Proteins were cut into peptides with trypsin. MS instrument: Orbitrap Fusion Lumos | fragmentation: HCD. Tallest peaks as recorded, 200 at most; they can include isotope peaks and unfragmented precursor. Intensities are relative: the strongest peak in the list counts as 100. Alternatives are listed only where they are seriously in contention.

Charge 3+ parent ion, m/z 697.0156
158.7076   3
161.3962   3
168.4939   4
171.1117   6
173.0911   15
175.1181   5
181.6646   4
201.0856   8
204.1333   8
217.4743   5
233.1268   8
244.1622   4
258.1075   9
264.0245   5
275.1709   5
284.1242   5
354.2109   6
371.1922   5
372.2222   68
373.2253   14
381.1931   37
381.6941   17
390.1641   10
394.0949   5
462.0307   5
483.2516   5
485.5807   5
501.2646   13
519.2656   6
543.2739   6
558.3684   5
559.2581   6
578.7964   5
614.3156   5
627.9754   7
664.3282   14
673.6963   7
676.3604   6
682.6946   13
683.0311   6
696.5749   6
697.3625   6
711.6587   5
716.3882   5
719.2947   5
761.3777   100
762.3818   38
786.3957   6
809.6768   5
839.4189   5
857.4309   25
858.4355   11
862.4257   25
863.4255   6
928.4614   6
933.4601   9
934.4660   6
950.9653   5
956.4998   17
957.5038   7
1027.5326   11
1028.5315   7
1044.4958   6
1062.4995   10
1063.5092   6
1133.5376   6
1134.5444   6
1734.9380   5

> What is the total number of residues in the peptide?
It contains 20 residues.

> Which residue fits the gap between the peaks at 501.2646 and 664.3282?
The gap amounts to 163.0636; the matching residue is tyrosine (Y) at residue mass 163.0633.

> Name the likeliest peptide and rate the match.
TAQELDKAVAEATPYEPAGK
Posterior probability: 99%
Runners-up: n/a

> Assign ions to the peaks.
{"204.1333": "y2", "275.1709": "y3", "372.2222": "y4", "501.2646": "y5", "664.3282": "y6", "761.3777": "y7", "381.1931": "y7++", "862.4257": "y8", "933.4601": "y9", "1062.4995": "y10", "1133.5376": "y11", "173.0911": "b2", "543.2739": "b5", "786.3957": "b7", "857.4309": "b8", "956.4998": "b9", "1027.5326": "b10", "578.7964": "b11++", "614.3156": "b12++", "354.2109": "y4-H2O", "483.2516": "y5-H2O", "1044.4958": "y10-H2O", "284.1242": "b3-NH3", "839.4189": "b8-H2O", "171.1117": "internal-AV", "201.0856": "internal-AE", "258.1075": "internal-QE", "371.1922": "internal-QEL", "390.1641": "internal-PYE", "373.2253": "y4 isotope", "381.6941": "y7++ isotope", "762.3818": "y7 isotope", "858.4355": "b8 isotope", "863.4255": "y8 isotope", "934.4660": "y9 isotope", "957.5038": "b9 isotope", "1028.5315": "b10 isotope", "1063.5092": "y10 isotope", "1134.5444": "y11 isotope"}

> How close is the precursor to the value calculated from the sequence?
Error in ppm: -6.0 (calculated m/z 697.0198).

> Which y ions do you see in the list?
y2, y3, y4, y5, y6, y7, y8, y9, y10 and y11.

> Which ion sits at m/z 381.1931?
The signal at m/z 381.1931 corresponds to y7++, namely the last 7 residues (PYEPAGK), charge 2+.